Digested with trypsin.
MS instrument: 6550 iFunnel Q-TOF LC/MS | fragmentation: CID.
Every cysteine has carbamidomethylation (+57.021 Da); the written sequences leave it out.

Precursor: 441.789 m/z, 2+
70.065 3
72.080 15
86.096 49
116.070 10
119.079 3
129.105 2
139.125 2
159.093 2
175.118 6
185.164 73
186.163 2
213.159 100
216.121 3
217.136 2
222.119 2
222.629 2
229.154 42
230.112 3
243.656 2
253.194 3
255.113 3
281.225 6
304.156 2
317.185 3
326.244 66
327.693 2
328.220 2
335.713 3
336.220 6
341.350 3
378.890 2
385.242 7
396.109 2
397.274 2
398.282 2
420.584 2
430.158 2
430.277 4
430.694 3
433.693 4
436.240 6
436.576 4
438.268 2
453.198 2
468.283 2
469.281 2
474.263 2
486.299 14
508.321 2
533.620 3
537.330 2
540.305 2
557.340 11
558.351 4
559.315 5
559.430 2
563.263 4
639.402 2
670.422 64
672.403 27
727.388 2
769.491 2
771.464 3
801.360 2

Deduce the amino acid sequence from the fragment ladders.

From precursor m/z 441.789 and charge 2+, the neutral mass comes to 881.563 Da.

Start at 19.018 (water plus a proton) and follow the y series from the C-terminus:
y1 175.118: +156.100 = R
y ion 486.299: +311.181 = residues not identified by this step
y ion 557.340: +71.041 = A
y ion 670.422: +113.082 = L/I
y ion 769.491: +99.069 = V
From the end of the y ladder to the whole peptide (MH+): 113.08 = L/I

We read the b series from the N-terminus, starting from a proton (1.007):
b2 213.159: +212.152 = a gap that may be L/I + V (this step gives no order)
b3 326.244: +113.085 = L/I
b4 397.274: +71.030 = A

Result: LVLA<311.181>R, incomplete where a mass is shown. Each L may be isoleucine.

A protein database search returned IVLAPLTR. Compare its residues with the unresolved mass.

The gap of 311.181 is PLT, calculated 311.185.
Peptide mass: 881.570 Da (calculated).

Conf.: 85%
Interpreted peaks: 70.065 (P immonium) | 72.080 (V immonium) | 86.096 (L/I immonium) | 175.118 (y1) | 185.164 (a2) | 213.159 (b2) | 243.656 (y4^2) | 326.244 (b3) | 335.713 (y6^2) | 397.274 (b4) | 469.281 (y4-NH3) | 486.299 (y4) | 540.305 (y5-NH3) | 557.340 (y5) | 670.422 (y6) | 769.491 (y7)
Looks chimeric with: IVLELAAR, 2+, precursor 442.78. Ions: 430.277 (y4) | 559.315 (y5) | 639.402 (b6) | 672.403 (y6) | 771.464 (y7)